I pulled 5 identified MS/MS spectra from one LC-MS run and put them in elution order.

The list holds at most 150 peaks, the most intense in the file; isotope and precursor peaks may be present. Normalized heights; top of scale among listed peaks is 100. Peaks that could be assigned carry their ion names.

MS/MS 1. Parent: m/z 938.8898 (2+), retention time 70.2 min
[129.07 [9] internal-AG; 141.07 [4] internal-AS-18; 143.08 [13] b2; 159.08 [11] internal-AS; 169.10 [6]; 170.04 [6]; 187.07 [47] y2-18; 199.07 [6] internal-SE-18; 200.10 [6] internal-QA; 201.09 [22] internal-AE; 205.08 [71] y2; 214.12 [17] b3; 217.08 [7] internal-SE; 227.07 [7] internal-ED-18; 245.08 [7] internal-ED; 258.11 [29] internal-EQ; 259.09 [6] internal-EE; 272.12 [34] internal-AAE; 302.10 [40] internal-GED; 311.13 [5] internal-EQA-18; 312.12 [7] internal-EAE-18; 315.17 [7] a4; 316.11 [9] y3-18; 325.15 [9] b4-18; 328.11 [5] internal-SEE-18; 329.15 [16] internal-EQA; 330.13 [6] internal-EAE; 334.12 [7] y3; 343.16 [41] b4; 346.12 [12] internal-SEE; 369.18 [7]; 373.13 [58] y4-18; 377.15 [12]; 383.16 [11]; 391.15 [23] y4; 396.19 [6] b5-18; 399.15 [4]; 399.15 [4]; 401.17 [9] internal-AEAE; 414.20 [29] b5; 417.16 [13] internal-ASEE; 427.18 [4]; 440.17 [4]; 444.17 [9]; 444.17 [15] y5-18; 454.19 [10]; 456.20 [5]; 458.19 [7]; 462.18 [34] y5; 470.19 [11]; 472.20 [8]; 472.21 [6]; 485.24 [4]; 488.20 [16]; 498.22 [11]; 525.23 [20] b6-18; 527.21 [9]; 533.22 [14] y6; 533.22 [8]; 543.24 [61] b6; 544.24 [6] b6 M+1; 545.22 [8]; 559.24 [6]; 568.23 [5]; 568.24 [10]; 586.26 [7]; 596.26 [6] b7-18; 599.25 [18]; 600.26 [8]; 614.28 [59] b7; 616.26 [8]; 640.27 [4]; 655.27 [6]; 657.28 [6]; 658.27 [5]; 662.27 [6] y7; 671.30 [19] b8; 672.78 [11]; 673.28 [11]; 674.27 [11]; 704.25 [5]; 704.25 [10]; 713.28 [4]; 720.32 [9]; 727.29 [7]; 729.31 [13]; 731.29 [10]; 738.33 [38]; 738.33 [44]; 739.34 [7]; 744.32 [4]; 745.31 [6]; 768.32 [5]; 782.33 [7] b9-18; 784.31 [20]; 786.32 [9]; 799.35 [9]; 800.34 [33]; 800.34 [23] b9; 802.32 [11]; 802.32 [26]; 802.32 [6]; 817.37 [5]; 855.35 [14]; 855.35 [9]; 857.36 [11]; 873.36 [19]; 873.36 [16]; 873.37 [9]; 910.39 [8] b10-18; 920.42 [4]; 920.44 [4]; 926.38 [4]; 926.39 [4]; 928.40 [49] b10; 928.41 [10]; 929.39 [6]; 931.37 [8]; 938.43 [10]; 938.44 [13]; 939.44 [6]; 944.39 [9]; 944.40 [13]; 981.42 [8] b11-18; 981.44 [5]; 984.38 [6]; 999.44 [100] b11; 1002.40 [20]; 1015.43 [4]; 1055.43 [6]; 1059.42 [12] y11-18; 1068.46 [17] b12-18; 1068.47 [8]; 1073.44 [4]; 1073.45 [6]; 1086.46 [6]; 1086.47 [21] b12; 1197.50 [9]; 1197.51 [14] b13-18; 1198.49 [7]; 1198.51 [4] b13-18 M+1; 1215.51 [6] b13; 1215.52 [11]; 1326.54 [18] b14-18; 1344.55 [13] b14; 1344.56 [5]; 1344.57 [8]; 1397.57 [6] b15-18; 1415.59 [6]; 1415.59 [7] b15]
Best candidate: AAAEAEAGEQASEEAAGEDA
How sure: near certain
Precursor error: +2.4 ppm; Bonds covered: 17 of 19; Protein's organism: Schaalia odontolytica; Termini: one end was not made by the enzyme; Residues the ladder does not order: D19-A20

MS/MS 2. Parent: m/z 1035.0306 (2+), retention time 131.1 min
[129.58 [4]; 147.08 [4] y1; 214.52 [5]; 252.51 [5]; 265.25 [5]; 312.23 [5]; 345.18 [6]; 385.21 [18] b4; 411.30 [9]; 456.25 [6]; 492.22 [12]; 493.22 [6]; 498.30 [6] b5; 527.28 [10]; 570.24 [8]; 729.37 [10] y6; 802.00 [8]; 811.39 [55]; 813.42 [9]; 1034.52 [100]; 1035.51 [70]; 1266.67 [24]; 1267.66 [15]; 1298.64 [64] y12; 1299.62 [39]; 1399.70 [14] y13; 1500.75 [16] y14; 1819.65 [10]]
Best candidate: VVDAIATTPTGAQDRPVTEQ
How sure: very likely
Precursor error: +1.4 ppm; Bonds covered: 7 of 19; Protein's organism: Schaalia odontolytica; Termini: one end was not made by the enzyme; Residues the ladder does not order: V1-A4, P9-D14, R15-E19

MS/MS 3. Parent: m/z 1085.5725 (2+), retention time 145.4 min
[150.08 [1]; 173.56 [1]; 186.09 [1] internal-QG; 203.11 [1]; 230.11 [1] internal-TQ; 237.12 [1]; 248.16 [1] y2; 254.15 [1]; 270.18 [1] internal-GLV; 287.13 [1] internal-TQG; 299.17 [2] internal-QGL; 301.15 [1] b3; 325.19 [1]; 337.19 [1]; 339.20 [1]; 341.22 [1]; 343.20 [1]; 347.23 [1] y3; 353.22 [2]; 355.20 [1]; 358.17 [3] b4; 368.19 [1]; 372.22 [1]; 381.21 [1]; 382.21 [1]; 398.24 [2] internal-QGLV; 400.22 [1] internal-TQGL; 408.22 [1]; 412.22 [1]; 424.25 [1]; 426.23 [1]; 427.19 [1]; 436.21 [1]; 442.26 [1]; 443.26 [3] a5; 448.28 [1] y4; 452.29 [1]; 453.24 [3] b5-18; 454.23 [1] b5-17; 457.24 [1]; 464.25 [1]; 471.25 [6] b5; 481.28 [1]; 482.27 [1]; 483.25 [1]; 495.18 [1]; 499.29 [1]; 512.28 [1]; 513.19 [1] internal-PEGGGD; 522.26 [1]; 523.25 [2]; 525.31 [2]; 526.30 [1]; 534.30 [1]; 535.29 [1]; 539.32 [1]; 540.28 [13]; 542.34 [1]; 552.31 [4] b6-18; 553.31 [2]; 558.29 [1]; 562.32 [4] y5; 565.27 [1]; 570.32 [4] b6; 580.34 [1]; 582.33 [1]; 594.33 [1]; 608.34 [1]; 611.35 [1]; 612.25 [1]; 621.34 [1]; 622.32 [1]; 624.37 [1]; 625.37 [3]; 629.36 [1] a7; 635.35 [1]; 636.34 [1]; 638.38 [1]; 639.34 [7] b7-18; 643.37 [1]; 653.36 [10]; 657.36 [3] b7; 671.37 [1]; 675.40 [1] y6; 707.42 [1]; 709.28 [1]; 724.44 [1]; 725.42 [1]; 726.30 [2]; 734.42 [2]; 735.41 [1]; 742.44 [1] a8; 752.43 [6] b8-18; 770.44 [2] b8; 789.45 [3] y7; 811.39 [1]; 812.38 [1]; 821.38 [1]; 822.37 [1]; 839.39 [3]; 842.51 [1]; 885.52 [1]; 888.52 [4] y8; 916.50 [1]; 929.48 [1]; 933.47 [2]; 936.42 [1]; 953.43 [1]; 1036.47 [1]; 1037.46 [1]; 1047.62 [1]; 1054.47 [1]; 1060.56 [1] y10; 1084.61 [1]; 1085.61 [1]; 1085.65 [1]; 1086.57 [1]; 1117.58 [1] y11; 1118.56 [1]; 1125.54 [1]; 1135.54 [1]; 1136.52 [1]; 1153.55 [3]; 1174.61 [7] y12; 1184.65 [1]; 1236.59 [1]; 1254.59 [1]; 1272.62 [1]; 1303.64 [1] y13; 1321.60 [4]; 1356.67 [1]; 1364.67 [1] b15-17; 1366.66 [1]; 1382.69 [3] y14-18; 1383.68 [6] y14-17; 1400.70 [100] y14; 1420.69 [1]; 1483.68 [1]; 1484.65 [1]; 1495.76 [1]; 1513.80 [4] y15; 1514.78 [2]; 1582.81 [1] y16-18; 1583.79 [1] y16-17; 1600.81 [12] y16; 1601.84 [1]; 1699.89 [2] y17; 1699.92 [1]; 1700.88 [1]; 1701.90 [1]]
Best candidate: ATQGLVSIPEGGGDVNINTVTK
How sure: near certain
Precursor error: +1.3 ppm; Bonds covered: 17 of 21; Protein's organism: Schaalia odontolytica; Termini: one end was not made by the enzyme; Residues the ladder does not order: A1-Q3, G13-D14, T21-K22

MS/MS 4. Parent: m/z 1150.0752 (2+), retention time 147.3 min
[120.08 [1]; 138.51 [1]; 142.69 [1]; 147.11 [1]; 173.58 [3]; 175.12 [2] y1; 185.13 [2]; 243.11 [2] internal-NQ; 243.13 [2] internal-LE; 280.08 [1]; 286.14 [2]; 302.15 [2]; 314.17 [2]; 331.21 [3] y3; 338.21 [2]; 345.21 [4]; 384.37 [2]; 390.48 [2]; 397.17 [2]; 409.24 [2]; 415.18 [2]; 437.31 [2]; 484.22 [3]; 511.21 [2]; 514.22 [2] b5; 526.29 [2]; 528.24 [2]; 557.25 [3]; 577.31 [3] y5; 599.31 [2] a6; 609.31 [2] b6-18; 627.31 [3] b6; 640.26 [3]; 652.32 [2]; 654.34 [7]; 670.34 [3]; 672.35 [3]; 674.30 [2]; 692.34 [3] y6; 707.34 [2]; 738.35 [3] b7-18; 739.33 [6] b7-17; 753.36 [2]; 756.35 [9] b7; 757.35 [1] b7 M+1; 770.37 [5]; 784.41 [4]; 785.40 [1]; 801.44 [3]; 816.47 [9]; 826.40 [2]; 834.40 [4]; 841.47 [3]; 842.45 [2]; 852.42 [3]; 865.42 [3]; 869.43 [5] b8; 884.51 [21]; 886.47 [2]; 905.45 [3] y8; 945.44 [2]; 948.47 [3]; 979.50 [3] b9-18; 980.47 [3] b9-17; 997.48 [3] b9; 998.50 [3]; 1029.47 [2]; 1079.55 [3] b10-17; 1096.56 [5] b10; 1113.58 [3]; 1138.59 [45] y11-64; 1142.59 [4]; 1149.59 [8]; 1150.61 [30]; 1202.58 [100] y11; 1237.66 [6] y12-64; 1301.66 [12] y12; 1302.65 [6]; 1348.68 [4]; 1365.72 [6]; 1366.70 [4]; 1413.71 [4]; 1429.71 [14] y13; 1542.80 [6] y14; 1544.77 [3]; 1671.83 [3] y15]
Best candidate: VNQGDLEIQVPAENVDM(ox)VGVR with an M+1 precursor
How sure: near certain
Bonds covered: 11 of 20; Residues the ladder does not order: V1-D5, P11-E13, N14-V15, M17-V18, G19-V20

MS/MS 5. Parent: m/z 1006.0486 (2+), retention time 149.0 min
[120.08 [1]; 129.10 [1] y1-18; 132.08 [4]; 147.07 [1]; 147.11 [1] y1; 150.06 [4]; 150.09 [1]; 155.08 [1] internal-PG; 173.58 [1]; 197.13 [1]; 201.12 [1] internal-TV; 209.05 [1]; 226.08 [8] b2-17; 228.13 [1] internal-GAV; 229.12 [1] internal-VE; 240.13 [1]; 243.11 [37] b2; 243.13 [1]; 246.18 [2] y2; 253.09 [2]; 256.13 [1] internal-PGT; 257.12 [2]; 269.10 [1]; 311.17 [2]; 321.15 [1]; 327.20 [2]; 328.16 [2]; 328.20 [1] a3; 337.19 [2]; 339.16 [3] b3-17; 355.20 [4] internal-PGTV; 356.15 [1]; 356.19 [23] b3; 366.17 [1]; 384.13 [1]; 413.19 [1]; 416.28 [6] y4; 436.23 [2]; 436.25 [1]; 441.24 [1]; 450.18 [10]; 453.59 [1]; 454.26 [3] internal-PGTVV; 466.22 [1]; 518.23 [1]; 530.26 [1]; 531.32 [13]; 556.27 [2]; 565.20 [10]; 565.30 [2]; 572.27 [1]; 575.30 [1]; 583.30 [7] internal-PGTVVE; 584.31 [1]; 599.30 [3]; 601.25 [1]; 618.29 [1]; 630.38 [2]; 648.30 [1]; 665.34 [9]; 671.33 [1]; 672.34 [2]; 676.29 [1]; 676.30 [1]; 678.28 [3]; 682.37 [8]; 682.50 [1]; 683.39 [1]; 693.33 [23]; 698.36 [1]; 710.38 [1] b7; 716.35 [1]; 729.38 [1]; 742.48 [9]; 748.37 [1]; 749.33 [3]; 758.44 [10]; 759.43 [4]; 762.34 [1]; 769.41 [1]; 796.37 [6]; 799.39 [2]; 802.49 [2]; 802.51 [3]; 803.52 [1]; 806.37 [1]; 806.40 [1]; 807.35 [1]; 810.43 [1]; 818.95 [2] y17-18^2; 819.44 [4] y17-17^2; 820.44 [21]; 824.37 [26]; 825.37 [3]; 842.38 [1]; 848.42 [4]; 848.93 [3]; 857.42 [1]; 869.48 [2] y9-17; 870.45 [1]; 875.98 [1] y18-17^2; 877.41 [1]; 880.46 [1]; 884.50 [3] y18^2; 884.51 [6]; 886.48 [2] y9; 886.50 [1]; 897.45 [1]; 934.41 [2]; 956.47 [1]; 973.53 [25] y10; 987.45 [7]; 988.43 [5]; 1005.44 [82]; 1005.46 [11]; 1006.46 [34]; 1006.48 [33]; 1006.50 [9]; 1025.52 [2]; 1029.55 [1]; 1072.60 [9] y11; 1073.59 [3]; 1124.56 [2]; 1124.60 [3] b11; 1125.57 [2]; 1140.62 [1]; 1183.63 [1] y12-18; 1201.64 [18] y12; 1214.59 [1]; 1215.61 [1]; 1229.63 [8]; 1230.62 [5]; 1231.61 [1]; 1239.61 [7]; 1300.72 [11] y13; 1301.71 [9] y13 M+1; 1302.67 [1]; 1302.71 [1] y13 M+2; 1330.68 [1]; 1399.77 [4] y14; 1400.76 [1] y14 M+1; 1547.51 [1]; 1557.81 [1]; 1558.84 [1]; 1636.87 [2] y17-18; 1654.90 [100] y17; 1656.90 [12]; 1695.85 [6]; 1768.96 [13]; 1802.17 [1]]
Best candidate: NQLPGTVVEVSEGAVNGIVK with an M+1 precursor
How sure: near certain
Bonds covered: 11 of 19; Protein's organism: Schaalia odontolytica; Residues the ladder does not order: N1-Q2, P4-T6, E12-N16, G17-I18

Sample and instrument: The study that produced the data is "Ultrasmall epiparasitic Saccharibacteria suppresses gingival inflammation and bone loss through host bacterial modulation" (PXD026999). The sample is from Schaalia odontolytica. The study asks how association with the ultrasmall epibiont Saccharibacteria (TM7) changes its host bacterium Schaalia odontolytica XH001 and its ability to induce periodontal inflammation. Cell wall proteomes of XH001 cultures with and without the TM7 epibiont (5 biological replicates each) were compared by nanoLC-MS/MS. Conditions of this sample: material: cell wall; medium: brain heart infusion (BHI) broth; time: 24 h growth; extract: mutanolysin-released cell wall proteins. Enzyme: trypsin. For these measurements the instrument was Orbitrap Fusion.